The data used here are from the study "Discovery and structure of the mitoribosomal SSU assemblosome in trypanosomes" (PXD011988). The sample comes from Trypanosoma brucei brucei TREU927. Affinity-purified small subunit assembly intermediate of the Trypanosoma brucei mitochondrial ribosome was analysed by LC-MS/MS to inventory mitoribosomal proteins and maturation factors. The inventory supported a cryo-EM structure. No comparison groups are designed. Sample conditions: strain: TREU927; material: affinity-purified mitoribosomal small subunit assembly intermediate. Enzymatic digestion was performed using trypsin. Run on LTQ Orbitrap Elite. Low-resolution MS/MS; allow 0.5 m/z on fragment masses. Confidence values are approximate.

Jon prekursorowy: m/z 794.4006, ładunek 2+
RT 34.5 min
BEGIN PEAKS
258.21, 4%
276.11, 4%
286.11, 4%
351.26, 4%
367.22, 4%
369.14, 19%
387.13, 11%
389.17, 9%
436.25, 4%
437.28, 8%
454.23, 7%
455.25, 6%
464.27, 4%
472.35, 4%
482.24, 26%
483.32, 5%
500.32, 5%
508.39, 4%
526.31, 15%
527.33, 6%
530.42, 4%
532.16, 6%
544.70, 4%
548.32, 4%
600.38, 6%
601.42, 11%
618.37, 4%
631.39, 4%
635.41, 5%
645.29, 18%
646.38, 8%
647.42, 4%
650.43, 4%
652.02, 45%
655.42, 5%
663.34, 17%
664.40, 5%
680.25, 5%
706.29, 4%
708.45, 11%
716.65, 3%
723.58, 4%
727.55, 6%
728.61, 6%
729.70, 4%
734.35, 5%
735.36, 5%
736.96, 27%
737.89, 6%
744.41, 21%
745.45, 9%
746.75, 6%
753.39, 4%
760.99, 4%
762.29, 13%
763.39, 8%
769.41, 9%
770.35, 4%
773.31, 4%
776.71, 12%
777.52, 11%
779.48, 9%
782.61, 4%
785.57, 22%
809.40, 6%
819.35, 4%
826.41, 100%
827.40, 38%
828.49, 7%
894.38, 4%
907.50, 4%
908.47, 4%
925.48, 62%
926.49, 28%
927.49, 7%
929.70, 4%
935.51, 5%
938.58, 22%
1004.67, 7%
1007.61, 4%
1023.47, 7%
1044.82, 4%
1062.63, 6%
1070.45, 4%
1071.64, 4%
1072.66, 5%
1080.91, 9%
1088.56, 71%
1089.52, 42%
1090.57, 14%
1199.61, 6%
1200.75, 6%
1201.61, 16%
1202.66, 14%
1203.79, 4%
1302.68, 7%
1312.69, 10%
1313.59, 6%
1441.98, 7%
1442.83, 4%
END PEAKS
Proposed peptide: DGLTLYVGNEHLEK, probability 99%
Modified residues: none | Elemental formula: C70H110N18O24 | Precursor error: -4.7 ppm | Matched intensity: 71% | From protein: Uncharacterized protein (Tb07.28B13.610, Q57WG1) | Taxon: Trypanosoma brucei
Interpreted peaks:
  276.11 y2
  286.11 b3
  369.14 b4-H2O
  387.13 b4
  389.17 y3
  472.35 a5
  482.24 b5-H2O
  483.32 b5-H2O isotope
  500.32 b5
  526.31 y4
  527.33 y4 isotope
  601.42 y10(2+)
  635.41 a6
  645.29 b6-H2O
  646.38 b6-H2O isotope
  652.02 y11(2+)
  655.42 y5
  663.34 b6
  664.40 b6 isotope
  708.45 y12(2+)
  736.96 y13(2+)
  744.41 b7-H2O
  745.45 b7-H2O isotope
  762.29 b7
  763.39 b7 isotope
  769.41 y6
  770.35 y6 isotope
  785.57 precursor-H2O(2+)
  809.40 y7-NH3
  819.35 b8
  826.41 y7
  827.40 y7 isotope
  907.50 y8-H2O
  908.47 y8-NH3
  925.48 y8
  926.49 y8 isotope
  1062.63 b10
  1070.45 y9-H2O
  1088.56 y9
  1089.52 y9 isotope
  1199.61 b11
  1201.61 y10
  1202.66 y10 isotope
  1302.68 y11
  1312.69 b12
  1313.59 b12 isotope